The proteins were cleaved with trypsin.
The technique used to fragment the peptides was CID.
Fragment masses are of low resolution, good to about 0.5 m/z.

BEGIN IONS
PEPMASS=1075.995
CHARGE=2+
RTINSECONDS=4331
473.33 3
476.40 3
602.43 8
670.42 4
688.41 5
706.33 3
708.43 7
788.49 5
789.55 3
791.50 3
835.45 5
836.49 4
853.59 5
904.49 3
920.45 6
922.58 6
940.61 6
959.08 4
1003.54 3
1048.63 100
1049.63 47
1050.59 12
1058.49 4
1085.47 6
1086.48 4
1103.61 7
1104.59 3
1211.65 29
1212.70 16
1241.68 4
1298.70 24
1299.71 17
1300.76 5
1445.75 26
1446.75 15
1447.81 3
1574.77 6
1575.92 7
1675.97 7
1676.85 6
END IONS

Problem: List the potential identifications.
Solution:
#1 SM[Oxidation]QLTEFSYPYWENIAR (confident)

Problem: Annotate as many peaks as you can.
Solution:
473.33  y4
476.40  b4
602.43  y5
688.41  b6-H2O
706.33  b6
788.49  y6
789.55  y6 M+1
835.45  b7-H2O
853.59  b7
922.58  b8-H2O
940.61  b8
959.08  y15²⁺
1048.63  y8
1049.63  y8 M+1
1085.47  b9-H2O
1103.61  b9
1104.59  b9 M+1
1211.65  y9
1212.70  y9 M+1
1298.70  y10
1299.71  y10 M+1
1445.75  y11
1446.75  y11 M+1
1574.77  y12
1575.92  y12 M+1
1675.97  y13
1676.85  y13 M+1

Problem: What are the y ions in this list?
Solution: y4, y5, y6, y8, y9, y10, y11, y12, y13 and y15.

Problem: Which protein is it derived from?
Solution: MacB-like periplasmic core domain (SAMN02745229_00489, A0A1M5T4Y0, Butyrivibrio fibrisolvens), residues 352 to 368.